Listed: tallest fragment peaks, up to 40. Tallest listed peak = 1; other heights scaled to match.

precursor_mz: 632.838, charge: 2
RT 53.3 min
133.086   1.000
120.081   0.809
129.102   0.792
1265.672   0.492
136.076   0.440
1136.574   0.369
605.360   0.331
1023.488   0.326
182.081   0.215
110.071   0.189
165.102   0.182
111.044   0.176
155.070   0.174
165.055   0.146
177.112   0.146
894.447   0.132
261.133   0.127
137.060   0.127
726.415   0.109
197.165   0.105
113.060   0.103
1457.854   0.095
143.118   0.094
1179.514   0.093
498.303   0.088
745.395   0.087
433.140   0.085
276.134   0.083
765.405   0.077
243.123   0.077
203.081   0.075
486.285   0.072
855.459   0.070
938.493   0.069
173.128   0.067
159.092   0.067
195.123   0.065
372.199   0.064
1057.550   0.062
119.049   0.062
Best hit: KLEEQIRWY
Reliability: very strong, 99%
Mods: none
Chemical formula: C59H89N15O16
Calculated mass: 1263.6612 Da
Protein: A-kinase anchor protein 9 (AKAP9, Q99996)
Taxon: Homo sapiens
Observed mass: 1263.661 Da
Stretches of unproven order: Q5-W8
Fragment assignments: imm. Y 136.076, imm. W 159.092, y1 182.081, y5 765.405, y6 894.447, y7 1023.488, y8 1136.574

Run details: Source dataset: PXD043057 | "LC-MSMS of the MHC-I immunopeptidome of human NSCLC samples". Origin (species): Homo sapiens. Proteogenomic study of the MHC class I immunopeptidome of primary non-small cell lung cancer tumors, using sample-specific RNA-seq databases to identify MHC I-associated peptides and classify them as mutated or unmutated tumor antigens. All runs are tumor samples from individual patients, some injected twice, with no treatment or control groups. Experimental condition: material: lung tumor tissue; clinical group: non-small cell lung carcinoma; extract: MHC class I immunoprecipitation (W6/32), eluted peptides. No protease was used to prepare these peptides. For these measurements the instrument was orbitrap.